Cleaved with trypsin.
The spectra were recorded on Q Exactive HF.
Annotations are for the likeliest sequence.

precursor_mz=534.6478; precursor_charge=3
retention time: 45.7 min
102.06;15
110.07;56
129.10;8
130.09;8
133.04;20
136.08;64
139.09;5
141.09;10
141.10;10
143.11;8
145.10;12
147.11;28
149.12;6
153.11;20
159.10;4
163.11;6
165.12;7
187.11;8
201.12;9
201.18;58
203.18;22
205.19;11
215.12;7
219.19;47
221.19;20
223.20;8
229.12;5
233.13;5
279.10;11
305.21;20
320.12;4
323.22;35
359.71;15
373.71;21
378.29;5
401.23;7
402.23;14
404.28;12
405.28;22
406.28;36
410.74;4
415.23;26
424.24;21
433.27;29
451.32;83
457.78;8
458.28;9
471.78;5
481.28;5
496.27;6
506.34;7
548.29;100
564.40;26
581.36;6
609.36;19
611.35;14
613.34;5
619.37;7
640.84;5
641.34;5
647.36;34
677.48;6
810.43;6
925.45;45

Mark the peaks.
136.08 Imm-Y | 305.21 intact tag | 433.27 b1 | 451.32 y1 | 548.29 b2 | 564.40 y2 | 619.37 a3 | 647.36 b3 | 677.48 y3 | 925.45 b5

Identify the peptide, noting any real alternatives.
[iTRAQ8plex]-QDVYDLLK[iTRAQ8plex] [confident, 99%]

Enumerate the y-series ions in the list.
y1, y2 and y3.

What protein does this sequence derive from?
26S proteasome non-ATPase regulatory subunit 1 (PSMD1, A0A452EYN6), residues 491 to 498.

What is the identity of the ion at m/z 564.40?
It is y2 at m/z 564.40: the last 2 residues (LK), charge 1+.